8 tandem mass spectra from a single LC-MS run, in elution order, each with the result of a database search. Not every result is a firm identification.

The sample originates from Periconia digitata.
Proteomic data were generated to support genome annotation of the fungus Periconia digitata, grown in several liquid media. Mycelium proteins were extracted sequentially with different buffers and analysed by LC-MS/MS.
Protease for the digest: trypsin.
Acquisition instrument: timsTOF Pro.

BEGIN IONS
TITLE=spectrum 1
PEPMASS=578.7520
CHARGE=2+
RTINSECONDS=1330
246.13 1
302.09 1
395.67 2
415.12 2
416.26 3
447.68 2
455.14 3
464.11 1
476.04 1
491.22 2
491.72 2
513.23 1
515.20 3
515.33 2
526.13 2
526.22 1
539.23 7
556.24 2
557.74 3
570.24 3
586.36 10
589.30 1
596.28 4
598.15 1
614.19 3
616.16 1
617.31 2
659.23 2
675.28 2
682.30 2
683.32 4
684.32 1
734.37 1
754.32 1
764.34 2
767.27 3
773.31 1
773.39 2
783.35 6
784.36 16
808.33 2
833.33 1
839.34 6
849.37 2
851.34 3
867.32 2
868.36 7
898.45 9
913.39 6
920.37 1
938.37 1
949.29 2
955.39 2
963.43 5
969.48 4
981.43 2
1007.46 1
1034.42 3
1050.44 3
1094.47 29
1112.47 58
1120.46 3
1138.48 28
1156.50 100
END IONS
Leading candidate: MLTGDAVGIAR, carrying an iron(III) ion in place of three protons (+52.911 Da) at an undetermined site 40%
Precursor neutral mass: 1155.489 Da
Annotated peaks: 416.26 (y4), 447.68 (y9-H2O++), 513.23 (y10++), 515.33 (y5), 570.24 (precursor-NH3++), 586.36 (y6), 754.32 (y7), 1007.46 (y10-H2O), 1156.50 (precursor)

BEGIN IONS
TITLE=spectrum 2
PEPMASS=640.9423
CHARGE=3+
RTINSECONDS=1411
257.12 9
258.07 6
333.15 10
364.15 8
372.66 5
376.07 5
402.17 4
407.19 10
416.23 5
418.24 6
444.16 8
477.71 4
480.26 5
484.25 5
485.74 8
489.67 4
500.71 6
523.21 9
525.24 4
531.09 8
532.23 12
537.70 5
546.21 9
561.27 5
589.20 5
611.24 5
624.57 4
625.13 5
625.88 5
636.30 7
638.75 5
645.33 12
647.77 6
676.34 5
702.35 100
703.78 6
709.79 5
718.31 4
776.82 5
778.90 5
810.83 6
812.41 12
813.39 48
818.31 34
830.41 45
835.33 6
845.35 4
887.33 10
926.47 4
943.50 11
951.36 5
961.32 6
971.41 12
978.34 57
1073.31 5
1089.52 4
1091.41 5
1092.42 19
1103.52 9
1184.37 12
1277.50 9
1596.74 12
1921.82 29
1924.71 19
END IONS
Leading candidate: REAEGC(+57.02)DC(+57.02)LQGFQITH 90%
Modified residues: carbamidomethylation on C6 and carbamidomethylation on C8 | Elemental formula: C78H121N25O28S2 | Matched intensity: 58% | Precursor neutral mass: 1919.805 Da | Order taken from the database: R1-E4, G5-D7, F12-I14, T15-H16
Annotated peaks: 257.12 (y2), 333.15 (int QGF), 407.19 (y7-NH3++), 480.26 (y4-H2O), 489.67 (b8++), 525.24 (b5-H2O), 537.70 (b9-NH3++), 546.21 (b9++), 638.75 (b11++), 645.33 (y5), 702.35 (y6), 703.78 (b12-NH3++), 709.79 (y12-NH3++), 718.31 (y12++), 812.41 (y7-H2O), 813.39 (y7-NH3), 818.31 (b7), 830.41 (y7), 926.47 (y8-NH3), 943.50 (y8), 961.32 (b8-NH3), 978.34 (b8), 1091.41 (b9), 1103.52 (y9)

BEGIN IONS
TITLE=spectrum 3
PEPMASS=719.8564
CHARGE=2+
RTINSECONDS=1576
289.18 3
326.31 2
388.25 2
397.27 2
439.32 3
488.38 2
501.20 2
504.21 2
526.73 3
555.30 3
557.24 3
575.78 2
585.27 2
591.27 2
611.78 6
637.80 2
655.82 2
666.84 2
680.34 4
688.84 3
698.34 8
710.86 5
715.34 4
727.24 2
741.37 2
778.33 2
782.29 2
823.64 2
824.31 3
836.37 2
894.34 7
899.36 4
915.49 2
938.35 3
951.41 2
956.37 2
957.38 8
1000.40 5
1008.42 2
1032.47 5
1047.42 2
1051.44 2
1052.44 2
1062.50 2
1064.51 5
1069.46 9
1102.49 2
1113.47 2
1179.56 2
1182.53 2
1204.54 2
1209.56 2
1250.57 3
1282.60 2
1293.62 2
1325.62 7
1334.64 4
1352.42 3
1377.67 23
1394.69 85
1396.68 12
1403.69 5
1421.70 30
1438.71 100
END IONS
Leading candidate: IVIIGGGDTATVAAK and an iron(III) ion in place of three protons (+52.911 Da), position not fixed by the fragments 40%
Precursor neutral mass: 1437.698 Da
Annotated peaks: 289.18 (y3), 388.25 (y4), 439.32 (b4), 557.24 (y12++), 710.86 (precursor-H2O++), 778.33 (b8), 1000.40 (y11), 1113.47 (y12), 1325.62 (y14), 1438.71 (precursor)

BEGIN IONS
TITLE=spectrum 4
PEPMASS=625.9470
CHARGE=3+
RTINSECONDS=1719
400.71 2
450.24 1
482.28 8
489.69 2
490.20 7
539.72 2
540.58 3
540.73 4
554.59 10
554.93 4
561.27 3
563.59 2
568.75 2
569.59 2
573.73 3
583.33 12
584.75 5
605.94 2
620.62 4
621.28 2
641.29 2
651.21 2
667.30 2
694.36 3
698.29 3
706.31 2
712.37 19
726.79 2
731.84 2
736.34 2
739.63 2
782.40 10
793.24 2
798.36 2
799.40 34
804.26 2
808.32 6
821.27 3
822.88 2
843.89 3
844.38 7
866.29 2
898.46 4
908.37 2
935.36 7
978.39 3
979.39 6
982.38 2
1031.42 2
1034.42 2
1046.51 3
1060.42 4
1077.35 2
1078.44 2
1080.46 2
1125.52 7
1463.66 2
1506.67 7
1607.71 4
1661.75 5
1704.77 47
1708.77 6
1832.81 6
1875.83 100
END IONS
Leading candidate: GNPTVEVDLVSETGLHR with an iron(III) ion in place of three protons (+52.911 Da) (unlocalised) 90%
Precursor neutral mass: 1874.819 Da
Annotated peaks: 482.28 (y4), 583.33 (y5), 694.36 (y6-H2O), 712.37 (y6), 799.40 (y7), 843.89 (y15-H2O++), 844.38 (y15-NH3++), 898.46 (y8), 978.39 (b9), 1060.42 (b10-NH3), 1506.67 (y13), 1607.71 (y14), 1704.77 (y15), 1875.83 (precursor)

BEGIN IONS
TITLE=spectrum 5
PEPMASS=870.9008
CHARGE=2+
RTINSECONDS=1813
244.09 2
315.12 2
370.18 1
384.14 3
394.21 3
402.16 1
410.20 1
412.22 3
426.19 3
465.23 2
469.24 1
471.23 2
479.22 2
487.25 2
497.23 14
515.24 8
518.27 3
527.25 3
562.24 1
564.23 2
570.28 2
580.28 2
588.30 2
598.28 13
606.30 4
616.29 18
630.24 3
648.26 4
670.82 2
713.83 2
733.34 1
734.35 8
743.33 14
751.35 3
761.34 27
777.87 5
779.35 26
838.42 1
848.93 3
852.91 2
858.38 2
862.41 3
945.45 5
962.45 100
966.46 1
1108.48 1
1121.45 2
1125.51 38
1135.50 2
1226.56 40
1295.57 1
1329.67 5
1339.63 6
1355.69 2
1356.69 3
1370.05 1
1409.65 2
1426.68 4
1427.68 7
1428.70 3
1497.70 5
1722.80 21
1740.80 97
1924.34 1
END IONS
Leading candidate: DAGASLTYPMQC(+57.02)SALR 99%
Modified residues: carbamidomethylation on C12 | Elemental formula: C72H117N21O25S2 | Matched intensity: 80% | Precursor neutral mass: 1739.787 Da | Order taken from the database: D1-A2, P9-M10, C12-R16
Annotated peaks: 244.09 (b3), 315.12 (b4), 384.14 (b5-H2O), 402.16 (b5), 465.23 (int SLTY), 487.25 (a6), 497.23 (b6-H2O), 515.24 (b6), 588.30 (y5-H2O), 598.28 (b7-H2O), 606.30 (y5), 616.29 (b7), 713.83 (y12++), 734.35 (y6), 751.35 (a8), 761.34 (b8-H2O), 777.87 (y14++), 779.35 (b8), 858.38 (b9-H2O), 962.45 (y8), 1108.48 (y9-NH3), 1125.51 (y9), 1135.50 (b11), 1226.56 (y10), 1339.63 (y11), 1409.65 (y12-NH3), 1426.68 (y12), 1427.68 (y12 isotope), 1497.70 (y13), 1740.80 (precursor)

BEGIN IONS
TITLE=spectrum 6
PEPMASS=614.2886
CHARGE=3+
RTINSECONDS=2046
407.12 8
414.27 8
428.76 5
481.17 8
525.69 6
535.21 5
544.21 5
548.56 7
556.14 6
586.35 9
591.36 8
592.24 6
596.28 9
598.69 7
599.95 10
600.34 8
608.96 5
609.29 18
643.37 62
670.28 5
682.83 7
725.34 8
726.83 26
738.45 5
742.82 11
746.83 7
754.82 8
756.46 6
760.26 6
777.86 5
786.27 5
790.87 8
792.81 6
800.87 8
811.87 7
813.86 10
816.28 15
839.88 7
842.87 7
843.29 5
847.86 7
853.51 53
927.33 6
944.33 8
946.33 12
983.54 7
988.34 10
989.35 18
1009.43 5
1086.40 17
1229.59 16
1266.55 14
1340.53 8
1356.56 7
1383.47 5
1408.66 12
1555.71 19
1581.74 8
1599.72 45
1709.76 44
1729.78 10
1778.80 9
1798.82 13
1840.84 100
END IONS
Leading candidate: IEFSVETEPLGTAGPLK plus an iron(III) ion in place of three protons (+52.911 Da), site not determined 40%
Precursor neutral mass: 1839.844 Da
Annotated peaks: 414.27 (y4), 586.35 (y6), 643.37 (y7), 682.83 (y13++), 738.45 (y8-H2O), 756.46 (y8), 790.87 (y15-H2O++), 853.51 (y9), 988.34 (b8), 1356.56 (b12), 1709.76 (y16-H2O), 1840.84 (precursor)

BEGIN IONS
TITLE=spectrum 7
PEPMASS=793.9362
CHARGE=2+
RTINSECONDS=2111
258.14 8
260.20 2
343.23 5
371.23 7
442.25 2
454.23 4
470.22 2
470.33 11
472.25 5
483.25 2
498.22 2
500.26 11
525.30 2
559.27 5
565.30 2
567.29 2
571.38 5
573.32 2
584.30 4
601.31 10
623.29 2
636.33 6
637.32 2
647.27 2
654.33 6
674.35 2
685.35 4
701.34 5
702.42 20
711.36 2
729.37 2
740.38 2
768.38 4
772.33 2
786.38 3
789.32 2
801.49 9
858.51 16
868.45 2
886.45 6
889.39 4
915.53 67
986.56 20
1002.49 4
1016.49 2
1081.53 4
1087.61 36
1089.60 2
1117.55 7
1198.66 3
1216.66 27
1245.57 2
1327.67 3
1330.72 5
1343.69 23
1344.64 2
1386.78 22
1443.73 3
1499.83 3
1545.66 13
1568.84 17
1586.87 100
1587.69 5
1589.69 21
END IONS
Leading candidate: SLGIETAGGVMTPLIK 99%
Modified residues: none | Elemental formula: C70H123N17O22S | Matched intensity: 66% | Precursor neutral mass: 1585.858 Da | Order taken from the database: L2-G3, P13-L14, I15-K16
Annotated peaks: 258.14 (b3), 260.20 (y2), 371.23 (b4), 470.33 (y4), 500.26 (b5), 571.38 (y5), 573.32 (a6), 601.31 (b6), 654.33 (b7-H2O), 702.42 (y6), 711.36 (b8-H2O), 729.37 (b8), 768.38 (b9-H2O), 786.38 (b9), 801.49 (y7), 858.51 (y8), 915.53 (y9), 986.56 (y10), 1016.49 (b11), 1087.61 (y11), 1117.55 (b12), 1198.66 (y12-H2O), 1216.66 (y12), 1327.67 (b14), 1499.83 (y15), 1586.87 (precursor)

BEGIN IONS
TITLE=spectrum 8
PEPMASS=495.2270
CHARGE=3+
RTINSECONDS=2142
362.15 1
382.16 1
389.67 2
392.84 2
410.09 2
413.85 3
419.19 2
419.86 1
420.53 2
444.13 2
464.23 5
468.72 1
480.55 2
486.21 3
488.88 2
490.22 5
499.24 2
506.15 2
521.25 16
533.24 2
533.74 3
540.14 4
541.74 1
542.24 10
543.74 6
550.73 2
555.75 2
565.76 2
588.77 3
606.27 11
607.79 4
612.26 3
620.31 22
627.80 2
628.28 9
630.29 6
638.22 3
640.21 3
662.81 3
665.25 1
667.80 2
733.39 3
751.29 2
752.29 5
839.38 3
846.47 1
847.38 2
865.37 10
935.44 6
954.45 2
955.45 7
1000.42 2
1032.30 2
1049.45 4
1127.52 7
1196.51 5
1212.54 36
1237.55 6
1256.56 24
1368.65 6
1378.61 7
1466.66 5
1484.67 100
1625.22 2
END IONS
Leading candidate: DIQEVILVGGMTR + an iron(III) ion in place of three protons (+52.911 Da) (site open) 90%
Precursor neutral mass: 1482.659 Da
Annotated peaks: 419.19 (y11+++), 464.23 (y4), 521.25 (y5), 555.75 (y10-NH3++), 620.31 (y6), 628.28 (y11++), 733.39 (y7), 751.29 (b6), 846.47 (y8), 1127.52 (y10), 1237.55 (y11-H2O), 1368.65 (y12)